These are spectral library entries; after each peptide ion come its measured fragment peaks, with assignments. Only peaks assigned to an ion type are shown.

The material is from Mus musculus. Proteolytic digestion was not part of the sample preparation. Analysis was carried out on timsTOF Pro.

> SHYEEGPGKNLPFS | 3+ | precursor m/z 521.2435
[
300.164  3.9 "int(GKN)"
350.170  5.1 "y(3)"
388.154  8.2 "b(3)"
493.219  13.5 "b(9)++"
515.565  8.6 "precursor-NH3+++"
517.197  13.8 "b(4)"
646.306  4.8 "b(12)-H2O++"
703.256  20.5 "b(6)"
720.332  9.1 "b(13)-NH3++"
800.320  4.9 "b(7)"
857.329  8.9 "b(8)"
985.412  10.3 "b(9)"
1099.473  39.6 "b(10)"
1195.522  40.1 "b(11)-NH3"
1212.556  100.0 "b(11)"
1292.588  17.3 "b(12)-NH3"
1309.594  17.7 "b(12)"
1428.681  19.0 "a(13)"
1456.680  33.5 "b(13)"
]
Posterior probability: 0.99

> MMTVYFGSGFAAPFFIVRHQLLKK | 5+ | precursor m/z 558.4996
[
263.092  6.3 "b(2)"
275.207  7.5 "y(2)"
346.121  18.4 "b(3)-H2O"
364.136  17.6 "b(3)"
463.201  5.9 "b(4)"
501.374  11.8 "y(4)"
521.288  8.0 "int(VRHQ)"
532.991  5.4 "y(13)+++"
798.984  17.2 "y(13)++"
956.385  5.3 "b(9)-H2O"
1021.652  4.6 "y(8)"
1134.752  27.1 "y(9)"
1264.788  8.6 "y(10)-NH3"
1281.804  60.5 "y(10)"
1428.877  11.0 "y(11)"
1525.956  100.0 "y(12)"
1667.998  45.6 "y(14)"
]
Posterior probability: 0.99